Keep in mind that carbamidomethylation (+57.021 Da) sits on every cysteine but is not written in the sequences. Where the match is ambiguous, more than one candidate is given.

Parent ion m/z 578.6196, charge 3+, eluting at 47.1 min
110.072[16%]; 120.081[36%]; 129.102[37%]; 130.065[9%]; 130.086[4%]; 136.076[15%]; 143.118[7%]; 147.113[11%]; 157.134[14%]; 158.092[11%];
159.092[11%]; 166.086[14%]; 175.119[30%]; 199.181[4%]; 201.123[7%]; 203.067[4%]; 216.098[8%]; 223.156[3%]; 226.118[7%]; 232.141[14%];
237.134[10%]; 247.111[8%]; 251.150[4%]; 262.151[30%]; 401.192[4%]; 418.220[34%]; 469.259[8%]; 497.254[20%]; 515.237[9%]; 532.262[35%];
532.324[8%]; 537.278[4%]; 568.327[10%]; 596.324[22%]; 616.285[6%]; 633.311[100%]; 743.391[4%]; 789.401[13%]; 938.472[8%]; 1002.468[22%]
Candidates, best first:
1. VM[Oxidation]IHVFSDGVTNWGR (prob. 99%)
Modified residues: oxidation on M2
Calculated mass: 1732.8355 Da
Precursor error: +0.8 ppm
Explained intensity: 75%
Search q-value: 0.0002
Protein: Induced myeloid leukemia cell differentiation protein Mcl-1 (MCL1, Q07820)
Species: Homo sapiens
Neutral mass: 1732.837 Da
Order not shown by the fragments: V1-M2, I3-H4, S7-D8
Peaks accounted for:
imm. H 110.072
imm. F 120.081
y_1-NH3+ 158.092
imm. W 159.092
y_1+ 175.119
int VT 201.123
int SD 203.067
int TN 216.098
int IH-CO 223.156
y_2+ 232.141
int HV 237.134
b_2+ 247.111
int IH 251.150
y_3-NH3+ 401.192
y_3+ 418.220
a_4+ 469.259
b_4+ 497.254
y_4-NH3+ 515.237
y_4+ 532.262
b_5-CH4SO+ 532.324
a_5+ 568.327
b_5+ 596.324
y_5-NH3+ 616.285
y_5+ 633.311
b_6+ 743.391
y_7+ 789.401
b_9-CH4SO+ 938.472
b_9+ 1002.468

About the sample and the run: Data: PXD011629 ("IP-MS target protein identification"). Peptides were produced with trypsin as the protease. Fragmentation method: HCD.